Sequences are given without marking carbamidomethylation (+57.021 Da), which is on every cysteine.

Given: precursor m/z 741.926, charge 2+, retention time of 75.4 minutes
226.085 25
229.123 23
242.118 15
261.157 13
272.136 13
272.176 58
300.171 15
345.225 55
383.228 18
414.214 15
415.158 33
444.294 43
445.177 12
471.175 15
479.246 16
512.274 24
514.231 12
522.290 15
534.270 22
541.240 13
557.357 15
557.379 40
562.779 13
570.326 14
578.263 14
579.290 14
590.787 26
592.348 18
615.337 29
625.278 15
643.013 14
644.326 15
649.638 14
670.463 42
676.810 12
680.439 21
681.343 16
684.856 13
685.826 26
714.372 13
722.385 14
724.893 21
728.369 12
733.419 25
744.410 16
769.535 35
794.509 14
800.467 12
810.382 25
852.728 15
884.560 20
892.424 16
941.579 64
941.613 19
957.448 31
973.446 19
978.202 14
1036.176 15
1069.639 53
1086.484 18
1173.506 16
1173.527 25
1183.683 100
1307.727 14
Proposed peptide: WINQGDVILVGLR [0.99]
Modifications: none
Formula: C68H111N19O18
Bonds covered: 9 of 12
Cleavage: one end was not made by the enzyme
Residues the ladder does not order: W1-I2, G11-R13
Assignments:
- 1183.68: y(11)
- 941.58: y(9)
- 272.18: a(2)
- 345.23: y(3)
- 1069.64: y(10)
- 444.29: y(4)
- 670.46: y(6)
- 557.38: y(5)
- 769.54: y(7)
- 415.16: int(NQGD)
- 733.42: parent-NH3^2
- 884.56: y(8)
- 592.35: y(11)^2
- 414.21: b(3)
- 300.17: b(2)

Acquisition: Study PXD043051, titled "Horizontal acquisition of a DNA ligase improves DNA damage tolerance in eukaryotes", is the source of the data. The sample comes from Adineta vaga. Recorded for this sample: material: whole animal soluble protein extract. Digestion: trypsin. These spectra were measured on timsTOF Pro.